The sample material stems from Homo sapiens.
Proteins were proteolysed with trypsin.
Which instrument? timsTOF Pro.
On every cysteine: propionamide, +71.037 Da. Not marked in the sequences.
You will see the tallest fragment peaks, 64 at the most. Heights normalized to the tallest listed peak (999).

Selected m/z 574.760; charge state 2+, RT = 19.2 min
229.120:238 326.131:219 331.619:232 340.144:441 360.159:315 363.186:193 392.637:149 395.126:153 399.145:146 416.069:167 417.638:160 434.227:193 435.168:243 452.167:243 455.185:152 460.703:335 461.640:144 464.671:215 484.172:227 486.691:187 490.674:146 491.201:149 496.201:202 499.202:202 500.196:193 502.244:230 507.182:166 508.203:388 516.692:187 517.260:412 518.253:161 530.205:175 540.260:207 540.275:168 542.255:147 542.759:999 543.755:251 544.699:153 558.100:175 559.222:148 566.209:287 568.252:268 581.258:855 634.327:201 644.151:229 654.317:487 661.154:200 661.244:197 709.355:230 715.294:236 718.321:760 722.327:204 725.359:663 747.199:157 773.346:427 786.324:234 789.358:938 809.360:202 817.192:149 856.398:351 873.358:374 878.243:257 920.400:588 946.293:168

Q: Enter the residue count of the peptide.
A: Peptide length = 10 residues.

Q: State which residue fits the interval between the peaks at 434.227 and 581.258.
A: The residue matching the gap of 147.031 is methionine (M) with oxidation, residue mass 147.035.

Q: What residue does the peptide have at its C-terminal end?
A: That is glutamate (E).

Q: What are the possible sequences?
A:
- DLMAHM[Oxidation]ASKE 99%

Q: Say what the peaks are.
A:
b2: 229.120
int. MAH: 340.144
b3: 360.159
y3: 363.186
y4: 434.227
y8++: 460.703
y5-CH4SO: 517.260
a5: 540.260
parent-CH4SO++: 542.759
b5: 568.252
y5: 581.258
y6-CH4SO: 654.317
b6: 715.294
y6: 718.321
b7-CH4SO: 722.327
y7-CH4SO: 725.359
b7: 786.324
y7: 789.358
b8-CH4SO: 809.360
y8-CH4SO: 856.398
b8: 873.358
y8: 920.400

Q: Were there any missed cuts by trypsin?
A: 1 altogether: after K9.

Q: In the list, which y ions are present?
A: y3, y4, y5, y6, y7 and y8.